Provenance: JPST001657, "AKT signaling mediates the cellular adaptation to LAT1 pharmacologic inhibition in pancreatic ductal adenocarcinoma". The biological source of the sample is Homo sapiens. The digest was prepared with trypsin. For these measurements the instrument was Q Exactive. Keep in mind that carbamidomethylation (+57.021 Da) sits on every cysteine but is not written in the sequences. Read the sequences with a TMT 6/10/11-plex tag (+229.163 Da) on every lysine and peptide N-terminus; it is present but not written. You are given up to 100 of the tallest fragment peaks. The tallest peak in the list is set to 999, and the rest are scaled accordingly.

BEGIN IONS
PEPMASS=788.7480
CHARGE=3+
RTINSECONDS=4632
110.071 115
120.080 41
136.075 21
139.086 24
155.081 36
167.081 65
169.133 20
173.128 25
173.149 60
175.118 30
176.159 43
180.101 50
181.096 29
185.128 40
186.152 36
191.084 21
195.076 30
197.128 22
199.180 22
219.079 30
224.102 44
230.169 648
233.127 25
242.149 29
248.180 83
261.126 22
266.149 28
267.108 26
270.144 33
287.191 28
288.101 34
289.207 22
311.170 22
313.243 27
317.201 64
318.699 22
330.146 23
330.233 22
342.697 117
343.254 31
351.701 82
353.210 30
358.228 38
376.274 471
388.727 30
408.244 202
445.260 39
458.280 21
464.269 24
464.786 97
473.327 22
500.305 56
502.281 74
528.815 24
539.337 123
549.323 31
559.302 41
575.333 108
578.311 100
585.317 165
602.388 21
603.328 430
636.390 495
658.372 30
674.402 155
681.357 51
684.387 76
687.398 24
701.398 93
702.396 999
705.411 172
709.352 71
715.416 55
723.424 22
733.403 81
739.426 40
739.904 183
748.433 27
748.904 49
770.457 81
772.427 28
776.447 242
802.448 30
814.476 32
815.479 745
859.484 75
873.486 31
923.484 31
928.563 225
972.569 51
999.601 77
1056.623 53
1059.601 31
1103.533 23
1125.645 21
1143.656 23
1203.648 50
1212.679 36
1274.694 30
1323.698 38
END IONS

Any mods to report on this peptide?
Yes, the peptide carries oxidation on M14 and phosphorylation on S16.

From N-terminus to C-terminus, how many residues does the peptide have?
Number of residues: 19.

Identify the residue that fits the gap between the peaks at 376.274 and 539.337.
The two peaks differ by 163.063; this matches tyrosine (Y), residue mass 163.063.

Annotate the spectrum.
ion	m/z
y1	376.27
y2	539.34
y3	636.39
y3^2	318.70
b1	287.19
b2	358.23
b3	445.26
b4	502.28
b5	603.33
b6	702.40
b7	815.48
b8	928.56
b9	999.60
b10	1056.62
b11	1143.66
y4-H3PO4	705.41
y4-H3PO4^2	353.21
y5-H3PO4	776.45
y5-H3PO4^2	388.73
y6-H3PO4	923.48
b5-H2O	585.32
b6-H2O	684.39
b11-H2O	1125.65
b12-H2O	1212.68
a2	330.23
a5	575.33
a6	674.40
internal LA	185.13
internal M[+15.9949]A-CO	191.08
internal M[+15.9949]A	219.08
internal LAG	242.15
internal LM[+15.9949]	261.13
imm Y	136.08
whole tag	230.17

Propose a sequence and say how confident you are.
{"GASGTVLLAGSSLM[+15.9949]AS[+79.9663]PYK": "confident"}

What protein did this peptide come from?
Ubinuclein-1 (UBN1, Q9NPG3), residues 1010 to 1028.

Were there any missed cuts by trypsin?
None present.

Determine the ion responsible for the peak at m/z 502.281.
That's b4 at m/z 502.281, in other words the first 4 residues (GASG), charge 1+.

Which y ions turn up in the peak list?
y1, y2 and y3.